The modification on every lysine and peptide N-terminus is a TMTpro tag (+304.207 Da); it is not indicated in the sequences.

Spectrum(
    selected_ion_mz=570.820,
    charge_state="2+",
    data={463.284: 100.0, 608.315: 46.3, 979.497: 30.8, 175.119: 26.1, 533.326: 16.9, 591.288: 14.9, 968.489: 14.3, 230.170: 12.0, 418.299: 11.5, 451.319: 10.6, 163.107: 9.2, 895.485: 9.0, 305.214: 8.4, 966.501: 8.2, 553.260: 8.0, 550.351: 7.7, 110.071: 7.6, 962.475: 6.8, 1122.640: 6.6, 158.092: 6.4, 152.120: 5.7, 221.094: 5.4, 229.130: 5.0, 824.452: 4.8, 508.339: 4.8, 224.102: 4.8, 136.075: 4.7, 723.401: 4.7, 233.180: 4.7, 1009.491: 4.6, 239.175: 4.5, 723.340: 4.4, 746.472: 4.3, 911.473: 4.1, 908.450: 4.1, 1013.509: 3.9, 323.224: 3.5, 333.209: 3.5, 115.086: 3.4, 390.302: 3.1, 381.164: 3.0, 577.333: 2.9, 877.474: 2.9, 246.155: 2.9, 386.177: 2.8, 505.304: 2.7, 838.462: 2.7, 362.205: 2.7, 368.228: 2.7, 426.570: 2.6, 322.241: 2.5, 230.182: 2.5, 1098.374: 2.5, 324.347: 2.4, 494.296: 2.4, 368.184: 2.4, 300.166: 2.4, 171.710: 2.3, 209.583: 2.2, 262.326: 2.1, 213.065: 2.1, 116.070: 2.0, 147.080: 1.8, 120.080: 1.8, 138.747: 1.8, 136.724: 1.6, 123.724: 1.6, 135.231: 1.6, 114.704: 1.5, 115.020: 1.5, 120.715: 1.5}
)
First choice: IDW[+3.9949]TAAR (confidence 0.90)
Chemical formula: C44[13C]7H82N12[15N]2O15
Calculated mass: 1139.6260 Da
Bonds covered: 6 of 6
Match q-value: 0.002
Protein: Resistin (Retn, Q99P87)
Taxon: Mus musculus
Observed mass: 1139.625 Da
Ions assigned: y1-NH3 (158.092) | y1 (175.119) | y2-NH3 (229.130) | y2 (246.155) | y3-NH3 (300.166) | cleaved tag (305.214) | a1 (390.302) | b1 (418.299) | b2 (533.326) | y5-NH3 (591.288) | y5 (608.315) | y6 (723.340) | b3 (723.401) | b4 (824.452) | b5-H2O (877.474) | b5 (895.485)

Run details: organism=Mus musculus. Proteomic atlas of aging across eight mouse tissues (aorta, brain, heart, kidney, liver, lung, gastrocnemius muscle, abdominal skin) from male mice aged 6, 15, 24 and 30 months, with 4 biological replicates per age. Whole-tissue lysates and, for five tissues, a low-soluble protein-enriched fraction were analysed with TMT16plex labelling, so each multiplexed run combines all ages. Experimental condition: strain: C57BL/6J; genotype: wild type; mixed in run: ages 6, 15, 24 and 30 months. Cleavage enzyme: trypsin. Data acquired on Orbitrap Fusion Lumos.